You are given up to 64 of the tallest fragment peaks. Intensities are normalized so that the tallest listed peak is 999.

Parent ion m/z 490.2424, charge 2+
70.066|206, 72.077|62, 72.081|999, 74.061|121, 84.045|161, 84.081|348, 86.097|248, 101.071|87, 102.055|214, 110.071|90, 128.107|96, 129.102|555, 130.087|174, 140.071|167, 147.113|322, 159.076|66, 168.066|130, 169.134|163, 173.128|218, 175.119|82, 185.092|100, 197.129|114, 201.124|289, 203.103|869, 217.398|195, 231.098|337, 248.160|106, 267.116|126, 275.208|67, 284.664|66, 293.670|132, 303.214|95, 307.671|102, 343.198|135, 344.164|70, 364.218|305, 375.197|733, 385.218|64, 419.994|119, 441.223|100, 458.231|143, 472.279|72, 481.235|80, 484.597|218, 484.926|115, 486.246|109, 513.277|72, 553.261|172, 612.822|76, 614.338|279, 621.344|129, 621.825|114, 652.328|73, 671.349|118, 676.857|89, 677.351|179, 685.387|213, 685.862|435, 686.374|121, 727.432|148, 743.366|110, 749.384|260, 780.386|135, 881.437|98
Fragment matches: y1 +K = 147.113 | y2 +T = 248.160 | y5 +M[Oxidation]GT = 553.261 | y6 +V = 652.328 | y7 +P = 749.384 | y7++ = 375.197 | b2 +TE = 231.098 | y1-H2O = 129.102 | y1-NH3 = 130.087 | y7-CH4SO = 685.387 | y7-CH4SO++ = 343.198 | a1 = 74.061 | a2 = 203.103 | prec-H2O++ = 481.235 | internal-PVM[Oxidation] = 344.164 | P immonium = 70.066 | V immonium = 72.081 | E-H2O immonium = 84.045 | K-NH3 immonium = 84.081 | E immonium = 102.055
Possible identities:
1. TEPVM[Oxidation]GTTK (0.99)
Formula: C40H70N10O16S | Precursor error: +1.1 ppm | Matched intensity: 50% | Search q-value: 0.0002 | From protein: E3 ubiquitin-protein ligase RBBP6 (Rbbp6, P97868) | Residues: 92-100 | Stretches of unproven order: T1-E2, M5-T7

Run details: The sample originates from Mus musculus. Recorded for this sample: strain: NRAS-mutated mouse melanoma cells; material: cultured melanoma cells; medium: HAM F-12 with 10% fetal bovine serum; extract: anti-ARAF immunoprecipitation, on-bead tryptic digest. Proteolytic enzyme: trypsin. The measurements used Q Exactive HF-X as the mass spectrometer and HCD for fragmentation.